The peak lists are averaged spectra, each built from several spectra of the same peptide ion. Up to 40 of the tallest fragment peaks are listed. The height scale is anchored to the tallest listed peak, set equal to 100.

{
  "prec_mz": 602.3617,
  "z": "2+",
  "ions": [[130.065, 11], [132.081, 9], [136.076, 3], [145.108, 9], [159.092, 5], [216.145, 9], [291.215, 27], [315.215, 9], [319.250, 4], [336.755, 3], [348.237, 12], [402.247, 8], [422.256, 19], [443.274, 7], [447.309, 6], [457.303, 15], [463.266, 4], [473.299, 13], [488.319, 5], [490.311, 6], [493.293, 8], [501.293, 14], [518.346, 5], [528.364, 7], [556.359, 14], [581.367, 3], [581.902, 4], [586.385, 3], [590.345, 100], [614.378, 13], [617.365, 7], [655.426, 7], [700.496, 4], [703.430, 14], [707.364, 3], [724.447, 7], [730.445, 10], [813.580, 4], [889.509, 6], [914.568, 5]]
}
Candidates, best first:
- [+144.1021]-AVWLPAMK[+144.1021]	99%
Mods: an iTRAQ 4-plex tag on the N-terminus and an iTRAQ 4-plex tag on K8 | Molecular formula: C52[13C]6H94N12[15N]2O11S | Explained intensity: 59% | Order not fixed by the main ion series: none
Peaks accounted for:
- whole tag, 145.108
- immonium W, 159.092
- b1, 216.145
- y1, 291.215
- b2, 315.215
- y2, 422.256
- a3, 473.299
- y3, 493.293
- b3, 501.293
- a4, 586.385
- y4, 590.345
- b4, 614.378
- y5, 703.430
- y6, 889.509

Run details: Biological source: Plasmodium falciparum. The fragmentation method was HCD.